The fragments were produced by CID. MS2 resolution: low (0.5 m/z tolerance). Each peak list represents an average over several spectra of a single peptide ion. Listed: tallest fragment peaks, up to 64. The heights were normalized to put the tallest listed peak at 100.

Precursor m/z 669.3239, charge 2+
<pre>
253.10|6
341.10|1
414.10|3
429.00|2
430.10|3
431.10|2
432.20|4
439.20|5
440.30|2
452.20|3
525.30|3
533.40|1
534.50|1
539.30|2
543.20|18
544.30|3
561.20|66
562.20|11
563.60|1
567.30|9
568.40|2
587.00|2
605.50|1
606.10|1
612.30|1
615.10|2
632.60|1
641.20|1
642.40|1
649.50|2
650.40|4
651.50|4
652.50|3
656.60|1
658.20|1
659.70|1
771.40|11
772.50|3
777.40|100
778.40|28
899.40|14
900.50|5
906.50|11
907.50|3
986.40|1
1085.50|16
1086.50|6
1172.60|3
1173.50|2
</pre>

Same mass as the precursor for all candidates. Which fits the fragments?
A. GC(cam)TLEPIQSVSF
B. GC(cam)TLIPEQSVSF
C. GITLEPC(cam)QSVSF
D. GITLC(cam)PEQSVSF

A - GC(cam)TLEPIQSVSF.

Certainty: 99%
Assignments:
y7+ 777.40
b5+ 561.20
y7+ isotope 778.40
b5-H2O+ 543.20
b10+ 1085.50
b8+ 899.40
b7+ 771.40
y8+ 906.50
b5+ isotope 562.20
y5+ 567.30
b10+ isotope 1086.50
y2+ 253.10
y4+ 439.20
b8+ isotope 900.50
b4+ 432.20
y8+ isotope 907.50
b5-H2O+ isotope 544.30
b7+ isotope 772.50
b4-H2O+ 414.10
b11+ 1172.60
y5+ isotope 568.40
y4+ isotope 440.30
b11+ isotope 1173.50
b9+ 986.40